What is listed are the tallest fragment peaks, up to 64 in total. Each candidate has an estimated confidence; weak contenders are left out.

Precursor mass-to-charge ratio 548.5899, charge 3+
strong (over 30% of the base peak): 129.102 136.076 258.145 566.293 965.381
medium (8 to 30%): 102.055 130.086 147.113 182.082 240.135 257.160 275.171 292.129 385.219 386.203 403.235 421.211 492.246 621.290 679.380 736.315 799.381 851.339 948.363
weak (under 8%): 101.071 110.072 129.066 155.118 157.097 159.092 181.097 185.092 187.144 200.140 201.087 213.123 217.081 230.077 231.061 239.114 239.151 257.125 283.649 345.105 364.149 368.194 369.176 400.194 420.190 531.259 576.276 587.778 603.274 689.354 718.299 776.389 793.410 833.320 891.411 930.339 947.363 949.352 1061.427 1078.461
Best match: KEYAEDDNIYQQK
Match probability: 99%
Lower-ranked matches: none in contention
Molecular formula: C71H106N18O27 | Theoretical neutral mass: 1642.7475 Da | Intensity explained: 84% | Species: Homo sapiens | Observed mass: 1642.748 Da | Peptide ends: one end was not made by the enzyme
Fragment matches:
101.07 → imm. Q
102.06 → imm. E
129.10 → y1-H2O
130.09 → y1-NH3
136.08 → imm. Y
147.11 → y1
201.09 → internal-AE
230.08 → internal-DN
231.06 → internal-DD
240.14 → b2-H2O
257.13 → internal-QQ
257.16 → y2-H2O
258.15 → b2
275.17 → y2
283.65 → y4^2
292.13 → internal-YQ
345.11 → internal-DDN
364.15 → internal-EYA
385.22 → y3-H2O
386.20 → y3-NH3
403.24 → y3
420.19 → internal-YQQ
421.21 → b3
492.25 → b4
566.29 → y4
603.27 → b5-H2O
621.29 → b5
679.38 → y5
718.30 → b6-H2O
736.32 → b6
776.39 → y6-NH3
793.41 → y6
833.32 → b7-H2O
851.34 → b7
891.41 → y7-NH3
947.36 → b8-H2O
948.36 → b8-NH3
965.38 → b8
1061.43 → b9-NH3
1078.46 → b9

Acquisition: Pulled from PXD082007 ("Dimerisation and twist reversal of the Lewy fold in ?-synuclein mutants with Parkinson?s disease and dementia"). Origin (species): Homo sapiens. Conditions of this sample: material: brain; extract: sarkosyl-insoluble fraction; method: label-free LC-MS/MS, Q Exactive Plus. The protein sample was treated with trypsin for digestion. MS/MS fragmentation: HCD.